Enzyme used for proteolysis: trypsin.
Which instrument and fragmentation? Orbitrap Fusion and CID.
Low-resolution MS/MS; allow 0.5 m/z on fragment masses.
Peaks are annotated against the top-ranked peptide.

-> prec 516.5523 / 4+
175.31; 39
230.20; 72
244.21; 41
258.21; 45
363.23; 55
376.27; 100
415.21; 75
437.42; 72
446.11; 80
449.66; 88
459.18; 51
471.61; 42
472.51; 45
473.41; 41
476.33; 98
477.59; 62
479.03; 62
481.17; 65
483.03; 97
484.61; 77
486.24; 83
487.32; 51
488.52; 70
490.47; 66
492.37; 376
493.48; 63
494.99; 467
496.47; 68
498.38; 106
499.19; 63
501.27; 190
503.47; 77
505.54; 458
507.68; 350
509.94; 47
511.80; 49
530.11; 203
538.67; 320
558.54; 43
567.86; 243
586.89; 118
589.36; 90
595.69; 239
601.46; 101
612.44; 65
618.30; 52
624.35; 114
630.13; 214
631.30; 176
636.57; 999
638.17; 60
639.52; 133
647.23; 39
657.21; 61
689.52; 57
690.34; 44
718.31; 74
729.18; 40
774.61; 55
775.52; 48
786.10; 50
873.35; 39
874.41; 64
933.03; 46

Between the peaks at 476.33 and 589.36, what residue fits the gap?
The peaks are 113.03 apart, matching leucine or isoleucine (L/I) with residue mass 113.08.

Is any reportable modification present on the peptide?
Yes. Mods: a TMT 6/10/11-plex tag on the N-terminus and a TMT 6/10/11-plex tag on K8.

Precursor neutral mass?
2062.180 Da. Working: subtract the proton mass 1.00728 from the m/z, then multiply by 4.

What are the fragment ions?
y3 +TSR 363.23
y4 +L 476.33
y5 +I 589.36
y7^2 +K[+229.1629]E 538.67
y9^2 +SD 639.52
b6 873.35
b7^2 +D 494.99
b8^3 +K[+229.1629] 449.66
b9^3 +E 492.37
b11^3 +IL 567.86
b12^3 +T 601.46
y2-H2O 244.21
y8-H2O^2 586.89
b2-NH3 498.38
b10^3 or y7-NH3^2 530.11

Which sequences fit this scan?
[+229.1629]-REIGTSDK[+229.1629]EILTSR 0.99

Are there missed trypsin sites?
2 altogether: after R1 and K8.

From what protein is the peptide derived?
Polyribonucleotide nucleotidyltransferase 1, mitochondrial (PNPT1, Q8TCS8), residues 119 to 132.